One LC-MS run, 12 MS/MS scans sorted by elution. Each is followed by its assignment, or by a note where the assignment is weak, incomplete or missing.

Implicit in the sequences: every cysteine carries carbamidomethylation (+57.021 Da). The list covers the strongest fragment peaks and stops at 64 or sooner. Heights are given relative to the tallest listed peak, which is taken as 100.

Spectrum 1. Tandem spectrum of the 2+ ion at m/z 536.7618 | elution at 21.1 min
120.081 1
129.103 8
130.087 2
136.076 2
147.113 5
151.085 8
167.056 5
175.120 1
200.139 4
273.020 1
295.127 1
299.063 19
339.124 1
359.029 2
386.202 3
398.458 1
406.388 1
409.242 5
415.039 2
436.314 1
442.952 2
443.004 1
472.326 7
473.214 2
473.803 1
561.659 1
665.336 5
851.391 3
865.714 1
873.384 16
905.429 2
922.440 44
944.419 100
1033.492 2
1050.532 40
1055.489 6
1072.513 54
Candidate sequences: no reliable match

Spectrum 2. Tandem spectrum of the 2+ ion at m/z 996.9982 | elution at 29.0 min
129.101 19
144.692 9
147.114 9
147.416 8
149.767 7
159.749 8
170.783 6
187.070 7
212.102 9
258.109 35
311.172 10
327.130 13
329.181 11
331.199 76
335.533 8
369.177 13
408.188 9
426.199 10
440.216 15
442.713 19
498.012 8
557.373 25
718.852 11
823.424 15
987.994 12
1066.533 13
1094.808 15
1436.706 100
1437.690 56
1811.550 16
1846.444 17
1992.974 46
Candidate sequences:
* EGAVSLPSADKDVEKNPSK with a sodium ion in place of a proton (+21.982 Da) (unlocalised) (prob. 0.40)
Fragment matches: 129.101 y1-H2O | 147.114 y1 | 187.070 b2 | 212.102 internal-NP | 258.109 b3 | 331.199 y3 | 426.199 b5-H2O | 718.852 y13²⁺ | 823.424 y7 | 987.994 p-H2O²⁺ | 1066.533 y9 | 1436.706 y13 | 1992.974 p

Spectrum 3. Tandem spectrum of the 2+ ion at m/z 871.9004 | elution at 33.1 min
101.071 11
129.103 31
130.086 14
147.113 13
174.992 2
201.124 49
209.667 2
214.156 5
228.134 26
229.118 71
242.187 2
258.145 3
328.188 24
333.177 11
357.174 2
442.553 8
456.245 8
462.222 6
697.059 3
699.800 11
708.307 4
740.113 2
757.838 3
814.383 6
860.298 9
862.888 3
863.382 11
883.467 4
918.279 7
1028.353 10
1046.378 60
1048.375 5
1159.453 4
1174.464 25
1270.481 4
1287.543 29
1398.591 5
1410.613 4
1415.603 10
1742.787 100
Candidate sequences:
* DLVQLKGESCEEGEK with a sodium ion in place of a proton (+21.982 Da); the site is not settled (prob. 0.90)
Fragment matches: 101.071 immonium Q | 129.103 y1-H2O | 130.086 y1-NH3 | 147.113 y1 | 201.124 a2 | 228.134 internal-VQ | 229.118 b2 | 242.187 internal-LK | 258.145 y2-H2O | 328.188 b3 | 333.177 y3 | 456.245 b4 | 462.222 y4 | 699.800 y12-NH3²⁺ | 708.307 y12²⁺ | 757.838 y13²⁺ | 814.383 y14²⁺ | 860.298 y7 | 862.888 p-H2O²⁺ | 863.382 p-NH3²⁺ | 1028.353 y9-H2O | 1046.378 y9 | 1174.464 y10 | 1287.543 y11 | 1398.591 y12-NH3 | 1410.613 b12 | 1415.603 y12 | 1742.787 p

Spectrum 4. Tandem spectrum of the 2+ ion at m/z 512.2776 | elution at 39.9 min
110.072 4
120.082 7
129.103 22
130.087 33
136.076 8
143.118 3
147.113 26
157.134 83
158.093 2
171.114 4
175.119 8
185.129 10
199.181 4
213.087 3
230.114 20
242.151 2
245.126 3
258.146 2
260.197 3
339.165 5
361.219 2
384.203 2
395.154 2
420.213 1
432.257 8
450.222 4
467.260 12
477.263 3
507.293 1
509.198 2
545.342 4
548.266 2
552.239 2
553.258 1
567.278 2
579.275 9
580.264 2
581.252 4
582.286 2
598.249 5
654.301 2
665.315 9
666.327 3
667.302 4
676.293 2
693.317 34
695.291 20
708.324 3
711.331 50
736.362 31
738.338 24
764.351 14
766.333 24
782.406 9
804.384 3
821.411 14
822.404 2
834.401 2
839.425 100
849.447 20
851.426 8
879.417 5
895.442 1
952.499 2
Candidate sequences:
* AIGSLDNALK with a sodium ion in place of a proton (+21.982 Da); the site is not settled (prob. 0.90)
Fragment matches: 129.103 y1-H2O | 130.087 y1-NH3 | 143.118 internal-IG-CO | 147.113 y1 | 157.134 a2 | 171.114 internal-IG | 185.129 b2 | 242.151 b3 | 258.146 internal-IGS | 260.197 y2 | 395.154 internal-GSLD(na) | 420.213 y8²⁺ | 579.275 b6 | 582.286 y5 | 676.293 b7-NH3 | 693.317 b7 | 736.362 a8 | 764.351 b8 | 782.406 y7 | 821.411 y8-H2O | 822.404 y8-NH3 | 839.425 y8 | 952.499 y9

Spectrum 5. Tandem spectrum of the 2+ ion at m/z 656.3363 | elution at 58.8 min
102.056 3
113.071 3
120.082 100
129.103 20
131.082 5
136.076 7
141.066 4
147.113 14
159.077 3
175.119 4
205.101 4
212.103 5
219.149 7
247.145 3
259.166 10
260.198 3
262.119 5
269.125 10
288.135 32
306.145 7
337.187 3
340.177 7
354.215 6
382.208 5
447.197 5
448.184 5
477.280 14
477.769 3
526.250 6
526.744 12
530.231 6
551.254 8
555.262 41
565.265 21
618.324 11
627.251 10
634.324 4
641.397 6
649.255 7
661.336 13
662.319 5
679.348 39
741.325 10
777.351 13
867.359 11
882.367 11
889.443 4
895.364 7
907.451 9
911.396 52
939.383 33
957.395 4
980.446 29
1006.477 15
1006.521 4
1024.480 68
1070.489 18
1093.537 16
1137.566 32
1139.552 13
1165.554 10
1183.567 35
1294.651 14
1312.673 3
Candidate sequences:
* GTFVIDPNGIIK and a calcium ion in place of two protons (+37.947 Da), position not fixed by the fragments (prob. 0.90)
Fragment matches: 120.082 immonium F | 129.103 y1-H2O | 131.082 a2 | 141.066 b2-H2O | 147.113 y1 | 159.077 b2 | 260.198 y2 | 269.125 internal-PNG | 288.135 b3-H2O | 306.145 b3 | 382.208 internal-PNGI | 641.397 y6 | 777.351 y7-NH3 | 882.367 b8 | 889.443 y8-H2O | 907.451 y8 | 911.396 a9 | 939.383 b9 | 1006.521 y9 | 1137.566 a11 | 1165.554 b11

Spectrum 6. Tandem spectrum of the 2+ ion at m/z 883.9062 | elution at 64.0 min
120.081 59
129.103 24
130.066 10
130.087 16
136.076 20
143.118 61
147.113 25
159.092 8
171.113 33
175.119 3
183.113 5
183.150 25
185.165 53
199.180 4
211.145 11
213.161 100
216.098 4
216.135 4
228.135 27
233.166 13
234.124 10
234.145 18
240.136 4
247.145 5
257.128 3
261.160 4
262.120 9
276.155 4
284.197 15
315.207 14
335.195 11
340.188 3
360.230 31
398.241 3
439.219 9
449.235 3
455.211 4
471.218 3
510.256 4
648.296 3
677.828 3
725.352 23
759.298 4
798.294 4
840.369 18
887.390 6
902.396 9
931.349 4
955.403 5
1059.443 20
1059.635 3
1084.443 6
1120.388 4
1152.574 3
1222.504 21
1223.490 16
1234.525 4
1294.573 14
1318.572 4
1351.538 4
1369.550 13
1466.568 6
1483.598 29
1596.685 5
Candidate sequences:
* GILNFYGDTWENTSK plus a sodium ion in place of a proton (+21.982 Da), site not determined (prob. 0.90)
Fragment matches: 120.081 immonium F | 129.103 y1-H2O | 130.087 y1-NH3 | 136.076 immonium Y | 143.118 a2 | 147.113 y1 | 159.092 immonium W | 171.113 b2 | 216.098 internal-NT | 216.135 y2-H2O | 228.135 internal-LN | 234.124 internal-NF-CO | 234.145 y2 | 262.120 internal-NF | 284.197 b3 | 335.195 y3 | 398.241 b4 | 449.235 y4 | 887.390 y7 | 1059.443 y9 | 1222.504 y10 | 1318.572 b11 | 1466.568 y12-NH3 | 1483.598 y12 | 1596.685 y13

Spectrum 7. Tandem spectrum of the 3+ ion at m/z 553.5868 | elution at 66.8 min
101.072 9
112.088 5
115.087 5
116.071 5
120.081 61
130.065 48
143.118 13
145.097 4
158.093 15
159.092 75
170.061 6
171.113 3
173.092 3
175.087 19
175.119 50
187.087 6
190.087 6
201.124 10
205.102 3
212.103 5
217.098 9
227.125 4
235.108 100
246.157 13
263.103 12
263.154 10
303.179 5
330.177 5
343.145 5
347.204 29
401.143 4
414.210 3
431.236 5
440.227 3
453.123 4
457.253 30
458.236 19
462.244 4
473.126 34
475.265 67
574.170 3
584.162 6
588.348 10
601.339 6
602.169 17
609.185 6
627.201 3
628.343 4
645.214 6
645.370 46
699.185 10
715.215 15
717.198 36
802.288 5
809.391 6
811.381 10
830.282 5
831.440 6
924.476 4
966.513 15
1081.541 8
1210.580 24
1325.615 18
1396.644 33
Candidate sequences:
* DFADEDIWGIQTAR and a sodium ion in place of a proton (+21.982 Da), position not fixed by the fragments (prob. 0.90)
Fragment matches: 101.072 immonium Q | 112.088 immonium R-NH3 | 120.081 immonium F | 143.118 internal-GI-CO | 145.097 internal-TA-CO | 158.093 y1-NH3 | 159.092 immonium W | 171.113 internal-GI | 173.092 internal-TA | 175.119 y1 | 235.108 a2 | 246.157 y2 | 263.103 b2 | 330.177 y3-NH3 | 347.204 y3 | 453.123 internal-ADED(na) | 457.253 y4-H2O | 458.236 y4-NH3 | 475.265 y4 | 588.348 y5 | 628.343 y6-NH3 | 645.370 y6 | 715.215 b6 | 831.440 y7 | 1081.541 y9 | 1210.580 y10 | 1325.615 y11 | 1396.644 y12

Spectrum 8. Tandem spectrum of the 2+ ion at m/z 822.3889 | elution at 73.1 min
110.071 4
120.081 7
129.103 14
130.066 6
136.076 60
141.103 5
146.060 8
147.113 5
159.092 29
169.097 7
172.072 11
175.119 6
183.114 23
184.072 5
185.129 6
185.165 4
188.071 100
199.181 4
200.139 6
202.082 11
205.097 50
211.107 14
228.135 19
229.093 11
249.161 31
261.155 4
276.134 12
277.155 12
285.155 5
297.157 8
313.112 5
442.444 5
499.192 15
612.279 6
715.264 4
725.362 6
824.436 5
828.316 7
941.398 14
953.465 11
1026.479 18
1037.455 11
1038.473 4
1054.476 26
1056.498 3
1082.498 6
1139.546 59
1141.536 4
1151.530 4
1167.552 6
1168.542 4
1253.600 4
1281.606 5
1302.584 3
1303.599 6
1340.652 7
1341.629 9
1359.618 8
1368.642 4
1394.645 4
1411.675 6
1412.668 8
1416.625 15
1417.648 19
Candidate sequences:
* LNGGYGEEVLINSAW with a sodium ion in place of a proton (+21.982 Da) (unlocalised) (prob. 0.90)
Fragment matches: 136.076 immonium Y | 159.092 immonium W | 172.072 internal-NG | 184.072 internal-NS-H2O | 200.139 a2 | 202.082 internal-NS | 205.097 y1 | 211.107 b2-NH3 | 228.135 b2 | 229.093 internal-NGG | 276.134 y2 | 285.155 b3 | 941.398 b9 | 953.465 y8 | 1026.479 a10 | 1037.455 b10-NH3 | 1054.476 b10 | 1082.498 y9 | 1139.546 y10 | 1167.552 b11 | 1281.606 b12 | 1302.584 y11 | 1340.652 a13 | 1341.629 y12-H2O | 1359.618 y12 | 1368.642 b13 | 1416.625 y13

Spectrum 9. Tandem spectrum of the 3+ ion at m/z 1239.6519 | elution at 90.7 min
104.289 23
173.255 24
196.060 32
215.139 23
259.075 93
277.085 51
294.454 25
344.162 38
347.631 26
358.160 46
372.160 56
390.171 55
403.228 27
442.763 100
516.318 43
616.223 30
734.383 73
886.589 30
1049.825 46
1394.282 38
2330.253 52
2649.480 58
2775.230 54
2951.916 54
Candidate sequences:
* EM(ox)LEDIAILTGGQVVAEELGIKLENADISMLGQAK as its M+2 isotope (prob. 0.60)
Fragment matches: 259.075 b2-H2O | 277.085 b2 | 358.160 internal-LED | 372.160 b3-H2O | 390.171 b3 | 403.228 y4 | 516.318 y5 | 616.223 b5-H2O | 734.383 y7

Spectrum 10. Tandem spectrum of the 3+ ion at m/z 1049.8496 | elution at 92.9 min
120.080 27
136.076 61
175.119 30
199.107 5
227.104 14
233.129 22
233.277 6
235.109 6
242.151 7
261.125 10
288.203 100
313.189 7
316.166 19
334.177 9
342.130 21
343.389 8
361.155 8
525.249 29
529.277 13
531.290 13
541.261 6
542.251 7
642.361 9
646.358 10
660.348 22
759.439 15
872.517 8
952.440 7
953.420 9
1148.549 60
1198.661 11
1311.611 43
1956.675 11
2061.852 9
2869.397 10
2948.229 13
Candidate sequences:
* VSFLQALLSCM(ox)PEDGGLYVPYEEQDLR as its M+2 isotope (prob. 0.90)
Formula: C139H213N33O46S2
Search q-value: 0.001
Fragment matches: 120.080 immonium F | 136.076 immonium Y | 175.119 y1 | 199.107 internal-PE-CO | 227.104 internal-PE | 233.129 internal-PY-CO | 235.109 internal-SF | 242.151 internal-LQ | 261.125 internal-PY | 288.203 y2 | 313.189 internal-LQA | 316.166 b3-H2O | 334.177 b3 | 342.130 internal-PED | 361.155 internal-LSC | 525.249 y8²⁺ | 531.290 y4 | 646.358 b6 | 759.439 b7 | 872.517 b8 | 952.440 y7 | 1148.549 y9 | 1311.611 y10

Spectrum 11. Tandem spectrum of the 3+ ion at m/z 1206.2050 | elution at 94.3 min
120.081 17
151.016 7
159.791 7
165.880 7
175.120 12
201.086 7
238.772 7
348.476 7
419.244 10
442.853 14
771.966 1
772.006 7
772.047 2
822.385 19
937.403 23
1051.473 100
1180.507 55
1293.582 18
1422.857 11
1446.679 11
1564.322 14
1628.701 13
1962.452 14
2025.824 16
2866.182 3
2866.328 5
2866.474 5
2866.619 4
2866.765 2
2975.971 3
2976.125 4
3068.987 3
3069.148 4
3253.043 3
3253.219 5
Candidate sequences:
* YREEMLDAASM(ox)FSDELAEAFLEGTETEDMIR as its M+1 isotope (prob. 0.60)
Fragment matches: 120.081 immonium F | 175.120 y1 | 201.086 internal-AE | 419.244 y3 | 822.385 b6 | 937.403 b7 | 1051.473 y9 | 1180.507 y10 | 1293.582 y11

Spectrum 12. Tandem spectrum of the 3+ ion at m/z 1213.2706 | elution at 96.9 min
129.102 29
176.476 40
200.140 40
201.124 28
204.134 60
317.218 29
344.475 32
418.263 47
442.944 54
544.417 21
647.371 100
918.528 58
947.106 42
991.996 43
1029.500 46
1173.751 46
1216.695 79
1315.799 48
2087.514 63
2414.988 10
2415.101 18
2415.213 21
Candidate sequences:
* NLN(deam)GSIETQAASVAQSSSSVEEMVANIASITQTLGK as its M+1 isotope (prob. 0.50)
* N(deam)LNGSIETQAASVAQSSSSVEEMVANIASITQTLGK as its M+1 isotope (prob. 0.10)
Fragment matches for the leading candidate: 129.102 y1-H2O | 200.140 a2 | 201.124 y4-NH3²⁺ | 204.134 y2 | 317.218 y3 | 418.263 y4 | 647.371 y6 | 918.528 y9 | 1029.500 b10 | 1216.695 y12

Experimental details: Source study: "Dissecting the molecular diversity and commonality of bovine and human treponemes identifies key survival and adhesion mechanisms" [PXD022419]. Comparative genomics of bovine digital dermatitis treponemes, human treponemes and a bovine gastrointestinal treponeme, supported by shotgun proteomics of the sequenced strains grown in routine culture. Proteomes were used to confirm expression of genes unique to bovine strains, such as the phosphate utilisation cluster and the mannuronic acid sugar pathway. Experimental condition: material: cell pellet. Proteolysis: trypsin. The mass spectrometer was Q Exactive.